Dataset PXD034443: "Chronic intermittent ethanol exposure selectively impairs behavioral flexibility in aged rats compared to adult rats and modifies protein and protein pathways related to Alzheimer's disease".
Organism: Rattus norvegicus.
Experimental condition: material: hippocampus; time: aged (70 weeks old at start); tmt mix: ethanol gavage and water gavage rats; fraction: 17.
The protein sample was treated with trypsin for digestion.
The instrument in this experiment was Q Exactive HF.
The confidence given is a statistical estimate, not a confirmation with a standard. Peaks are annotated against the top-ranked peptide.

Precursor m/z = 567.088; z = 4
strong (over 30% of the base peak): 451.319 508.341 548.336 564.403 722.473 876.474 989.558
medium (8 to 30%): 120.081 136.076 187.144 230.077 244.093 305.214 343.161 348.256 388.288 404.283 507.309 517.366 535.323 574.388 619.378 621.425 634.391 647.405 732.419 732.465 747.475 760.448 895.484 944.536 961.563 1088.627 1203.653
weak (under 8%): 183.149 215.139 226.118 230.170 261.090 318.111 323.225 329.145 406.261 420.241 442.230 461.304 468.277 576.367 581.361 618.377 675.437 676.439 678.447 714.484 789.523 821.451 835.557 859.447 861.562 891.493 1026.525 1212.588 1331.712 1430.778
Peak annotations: 451.319 = y1, 508.341 = y2, 621.425 = y3, 722.473 = y4, 835.557 = y5, 548.336 = b2, 647.405 = b3, 876.474 = b5, 989.558 = b6, 1088.627 = b7, 1203.653 = b8, 1331.712 = b9, 1430.778 = b10, 859.447 = b5-NH3, 961.563 = a6, 187.144 = internal IT-CO, 215.139 = internal IT, 230.077 = internal ND, 244.093 = internal DQ, 329.145 = internal VND, 343.161 = internal NDI, 442.230 = internal VNDI, 305.214 = whole tag
Candidate: DK(+304.21)VNDIVDQVITIGK(+304.21)
Estimated probability: 99%
Modifications: a TMTpro tag on K2 and a TMTpro tag on K15; Formula: C88[13C]14H175N21[15N]4O31; From protein: Glutamate receptor 2 (Gria2, P19491); Position in protein: 214-228; Neutral mass: 2264.323 Da